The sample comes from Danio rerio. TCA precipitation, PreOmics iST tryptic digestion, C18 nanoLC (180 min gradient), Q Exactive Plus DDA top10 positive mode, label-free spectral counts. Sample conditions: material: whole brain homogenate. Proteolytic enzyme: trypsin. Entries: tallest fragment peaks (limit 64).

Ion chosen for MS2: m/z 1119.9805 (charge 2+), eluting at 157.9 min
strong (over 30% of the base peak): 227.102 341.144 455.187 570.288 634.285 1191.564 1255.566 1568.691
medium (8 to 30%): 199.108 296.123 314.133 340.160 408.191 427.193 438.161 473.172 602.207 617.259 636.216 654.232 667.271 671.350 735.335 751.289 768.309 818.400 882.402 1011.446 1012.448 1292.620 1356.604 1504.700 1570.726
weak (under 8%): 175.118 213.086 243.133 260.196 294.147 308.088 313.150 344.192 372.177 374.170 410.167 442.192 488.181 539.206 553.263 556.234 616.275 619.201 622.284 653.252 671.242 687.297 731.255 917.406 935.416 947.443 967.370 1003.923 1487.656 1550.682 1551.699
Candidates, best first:
- DTPENNPDTPFEFTPENM[Oxidation]K, 99%
Mods: oxidation on M18 | Error: +1.9 ppm | Explained intensity: 78% | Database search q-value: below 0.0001 | From protein: NADH dehydrogenase [ubiquinone] flavoprotein 2, mitochondrial (ndufv2, Q6PBX8) | Measured neutral mass: 2237.946 Da | Order taken from the database: D1-P3, E4-N6, P10-F11, P15-E16, M18-K19
Fragment annotation: 294.147 (y(2)) | 408.191 (y(3)) | 634.285 (y(5)) | 735.335 (y(6)) | 882.402 (y(7)) | 1011.446 (y(8)) | 1255.566 (y(10)) | 1356.604 (y(11)) | 1568.691 (y(13)) | 314.133 (b(3)) | 768.309 (b(7)) | 344.192 (y(3)-CH4SO) | 570.288 (y(5)-CH4SO) | 616.275 (y(5)-H2O) | 617.259 (y(5)-NH3) | 818.400 (y(7)-CH4SO) | 947.443 (y(8)-CH4SO) | 1191.564 (y(10)-CH4SO) | 1292.620 (y(11)-CH4SO) | 1504.700 (y(13)-CH4SO) | 1550.682 (y(13)-H2O) | 296.123 (b(3)-H2O) | 539.206 (b(5)-H2O) | 653.252 (b(6)-H2O) | 654.232 (b(6)-NH3) | 751.289 (b(7)-NH3) | 967.370 (b(9)-NH3) | 199.108 (int(TP)) | 213.086 (int(PD)) | 227.102 (int(PE)) | 341.144 (int(PEN)) | 374.170 (int(PFE)) | 442.192 (int(TPEN)) | 455.187 (int(PENN)) | 488.181 (int(PENM[Oxidation])) | 622.284 (int(PFEFT)) | 667.271 (int(PENNPD)) | 687.297 (int(PDTPFE)) | 1012.448 (y(8) isotope)